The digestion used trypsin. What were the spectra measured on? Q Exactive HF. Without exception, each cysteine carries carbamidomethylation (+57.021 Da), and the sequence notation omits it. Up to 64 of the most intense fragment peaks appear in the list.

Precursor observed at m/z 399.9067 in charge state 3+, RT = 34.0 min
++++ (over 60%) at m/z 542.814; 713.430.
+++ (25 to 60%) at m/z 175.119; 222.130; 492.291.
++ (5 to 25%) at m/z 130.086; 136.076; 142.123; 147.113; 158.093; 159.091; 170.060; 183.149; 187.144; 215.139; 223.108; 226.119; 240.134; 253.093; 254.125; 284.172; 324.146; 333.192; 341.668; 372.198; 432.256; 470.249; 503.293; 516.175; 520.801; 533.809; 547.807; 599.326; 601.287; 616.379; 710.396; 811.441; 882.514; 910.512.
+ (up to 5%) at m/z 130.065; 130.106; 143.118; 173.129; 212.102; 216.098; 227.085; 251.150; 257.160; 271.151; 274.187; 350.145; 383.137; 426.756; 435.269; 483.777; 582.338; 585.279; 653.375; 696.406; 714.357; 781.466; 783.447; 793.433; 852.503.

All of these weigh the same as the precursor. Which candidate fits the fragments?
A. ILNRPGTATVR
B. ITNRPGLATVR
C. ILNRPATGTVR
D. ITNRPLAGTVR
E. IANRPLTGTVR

D fits best. Counting the matched b and y ions gives 3 for A, 9 for B, 4 for C, 11 for D and 4 for E.

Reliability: 0.99
Peak identities: y1-NH3 at 158.093; y1 at 175.119; a2 at 187.144; b2 at 215.139; internal-TN at 216.098; y2-NH3 at 257.160; internal-NR at 271.151; y2 at 274.187; internal-TNR at 372.198; y8-NH3 2+ at 426.756; y4 at 432.256; y8 2+ at 435.269; y9-NH3 2+ at 483.777; y9 2+ at 492.291; y5 at 503.293; y10-H2O 2+ at 533.809; y10 2+ at 542.814; b5 at 582.338; y6 at 616.379; y7-NH3 at 696.406; y7 at 713.430; y8-NH3 at 852.503